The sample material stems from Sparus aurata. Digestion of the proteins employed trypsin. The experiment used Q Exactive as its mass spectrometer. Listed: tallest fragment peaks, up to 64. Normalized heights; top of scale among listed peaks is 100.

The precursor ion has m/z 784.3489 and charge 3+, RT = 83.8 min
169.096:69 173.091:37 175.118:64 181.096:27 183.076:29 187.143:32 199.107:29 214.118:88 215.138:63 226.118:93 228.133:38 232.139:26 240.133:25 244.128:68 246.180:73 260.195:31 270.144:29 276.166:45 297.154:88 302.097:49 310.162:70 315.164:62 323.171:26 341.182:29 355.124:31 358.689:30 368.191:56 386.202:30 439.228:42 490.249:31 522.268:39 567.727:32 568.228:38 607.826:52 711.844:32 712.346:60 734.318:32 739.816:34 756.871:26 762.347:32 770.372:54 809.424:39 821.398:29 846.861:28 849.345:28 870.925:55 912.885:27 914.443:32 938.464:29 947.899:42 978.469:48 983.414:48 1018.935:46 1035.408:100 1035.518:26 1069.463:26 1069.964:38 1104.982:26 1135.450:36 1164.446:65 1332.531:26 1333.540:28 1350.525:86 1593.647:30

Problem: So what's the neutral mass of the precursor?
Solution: Result 2350.025 Da; calc: (m/z − 1.00728) × 3.

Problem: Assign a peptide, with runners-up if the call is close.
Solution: AAATAAAMVDKWEGEDEDEDVK (very high, 99%)

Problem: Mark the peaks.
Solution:
m/z 246.18: y(2) +VK
m/z 490.25: y(4) +ED
m/z 734.32: y(6) +ED
m/z 849.35: y(7) +D
m/z 1035.41: y(9) +GE
m/z 1164.45: y(10) +E
m/z 1350.53: y(11) +W
m/z 739.82: y(12)^2+ +K
m/z 1593.65: y(13) +D
m/z 846.86: y(14)^2+ +V
m/z 947.90: y(16)^2+ +AM
m/z 983.41: y(17)^2+ +A
m/z 1018.94: y(18)^2+ +A
m/z 1069.46: y(19)^2+ +T
m/z 1104.98: y(20)^2+ +A
m/z 214.12: b(3) +AAA
m/z 315.16: b(4) +T
m/z 386.20: b(5) +A
m/z 297.15: b(4)-H2O
m/z 368.19: b(5)-H2O
m/z 439.23: b(6)-H2O
m/z 226.12: AAT-H2O internal
m/z 244.13: AAT internal
m/z 302.10: GED internal
m/z 1069.96: y(19)^2+ 13C